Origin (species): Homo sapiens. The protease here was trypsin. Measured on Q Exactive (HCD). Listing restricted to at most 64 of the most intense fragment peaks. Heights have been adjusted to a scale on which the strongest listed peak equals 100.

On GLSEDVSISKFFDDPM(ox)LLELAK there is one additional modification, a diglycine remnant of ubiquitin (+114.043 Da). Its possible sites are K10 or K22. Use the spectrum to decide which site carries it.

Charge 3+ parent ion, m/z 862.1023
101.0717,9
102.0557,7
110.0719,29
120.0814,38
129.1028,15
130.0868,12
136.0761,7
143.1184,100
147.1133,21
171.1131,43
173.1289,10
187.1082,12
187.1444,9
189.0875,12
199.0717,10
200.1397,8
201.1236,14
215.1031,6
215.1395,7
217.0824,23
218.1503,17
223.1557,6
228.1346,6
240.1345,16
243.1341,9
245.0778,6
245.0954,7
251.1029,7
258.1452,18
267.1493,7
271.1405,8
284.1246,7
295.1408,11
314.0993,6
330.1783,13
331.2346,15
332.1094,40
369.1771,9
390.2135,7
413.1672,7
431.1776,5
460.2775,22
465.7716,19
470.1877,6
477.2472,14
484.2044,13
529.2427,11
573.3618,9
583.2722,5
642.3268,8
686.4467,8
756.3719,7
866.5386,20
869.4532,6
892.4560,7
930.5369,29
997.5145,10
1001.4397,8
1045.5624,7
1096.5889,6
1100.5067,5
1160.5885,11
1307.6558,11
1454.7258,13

Modified at K10: GLSEDVSISK(gg)FFDDPM(ox)LLELAK. The ion evidence from y1 at 147.1133, y4 at 460.2775 and y8 at 930.5369 matches a modified K10 and not a modification on K22.

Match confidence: 99%
Fragment annotation: 102.0557 is immonium E | 120.0814 is immonium F | 129.1028 is y1-H2O | 130.0868 is y1-NH3 | 143.1184 is a2 | 147.1133 is y1 | 171.1131 is b2 | 187.1082 is VS internal | 189.0875 is SE-CO internal | 199.0717 is SE-H2O internal | 200.1397 is y2-H2O | 201.1236 is y2-NH3 | 215.1031 is DV internal | 215.1395 is LE-CO internal | 217.0824 is SE internal | 218.1503 is y2 | 240.1345 is b3-H2O | 243.1341 is LE internal | 245.0778 is ED internal | 245.0954 is PM(ox) internal | 258.1452 is b3 | 314.0993 is SED-H2O internal | 330.1783 is SK(gg) internal | 331.2346 is y3 | 332.1094 is SED internal | 369.1771 is b4-H2O | 390.2135 is K(gg)F internal | 431.1776 is SEDV internal | 460.2775 is y4 | 465.7716 is y8 2+ | 477.2472 is SK(gg)F internal | 484.2044 is b5-H2O | 573.3618 is y5 | 583.2722 is b6-H2O | 686.4467 is y6 | 866.5386 is y8-CH4SO | 892.4560 is y14 2+ | 930.5369 is y8 | 1045.5624 is y9 | 1096.5889 is y10-CH4SO | 1160.5885 is y10 | 1307.6558 is y11 | 1454.7258 is y12
Looks chimeric with: DYIHINIGALELSANHNILQIVDVC(cam)HDVEK/4 at m/z 861.44, with 529.2427 is b4 | 642.3268 is b5 | 756.3719 is b6 | 869.4532 is b7 | 997.5145 is b9 | 1001.4397 is y8 | 1100.5067 is y9